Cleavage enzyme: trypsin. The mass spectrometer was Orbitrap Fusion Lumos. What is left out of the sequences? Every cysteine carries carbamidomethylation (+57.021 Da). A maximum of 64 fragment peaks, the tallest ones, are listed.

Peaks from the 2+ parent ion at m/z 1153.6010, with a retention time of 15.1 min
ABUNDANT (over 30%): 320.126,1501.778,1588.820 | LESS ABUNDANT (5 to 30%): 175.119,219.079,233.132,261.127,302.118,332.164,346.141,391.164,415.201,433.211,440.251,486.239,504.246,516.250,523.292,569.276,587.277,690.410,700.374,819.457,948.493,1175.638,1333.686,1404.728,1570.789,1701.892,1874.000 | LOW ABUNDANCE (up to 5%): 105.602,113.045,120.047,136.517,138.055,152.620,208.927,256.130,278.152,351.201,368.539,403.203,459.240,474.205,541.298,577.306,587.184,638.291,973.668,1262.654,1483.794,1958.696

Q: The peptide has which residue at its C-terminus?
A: Arginine, R.

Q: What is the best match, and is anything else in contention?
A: TAM(ox)IATISPAASNIEETLSTLR (prob. 99%)

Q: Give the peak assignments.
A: 175.119 y1+, 690.410 y6+, 819.457 y7+, 948.493 y8+, 1175.638 y10+, 1262.654 y11+, 1333.686 y12+, 1404.728 y13+, 1501.778 y14+, 1588.820 y15+, 1701.892 y16+, 1874.000 y18+, 320.126 b3+, 433.211 b4+, 504.246 b5+, 1570.789 y15-H2O+, 256.130 b3-CH4SO+, 302.118 b3-H2O+, 415.201 b4-H2O+, 440.251 b5-CH4SO+, 486.239 b5-H2O+, 541.298 b6-CH4SO+, 587.277 b6-H2O+, 700.374 b7-H2O+, 219.079 internal-AM(ox), 233.132 internal-M(ox)I-CO, 261.127 internal-M(ox)I, 332.164 internal-AM(ox)I

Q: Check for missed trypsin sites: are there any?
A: None were missed.

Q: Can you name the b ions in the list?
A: b3, b4 and b5.

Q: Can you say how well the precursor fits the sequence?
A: Calc. m/z 1153.5990, error +1.7 ppm.

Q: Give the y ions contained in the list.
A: y1, y6, y7, y8, y10, y11, y12, y13, y14, y15, y16 and y18.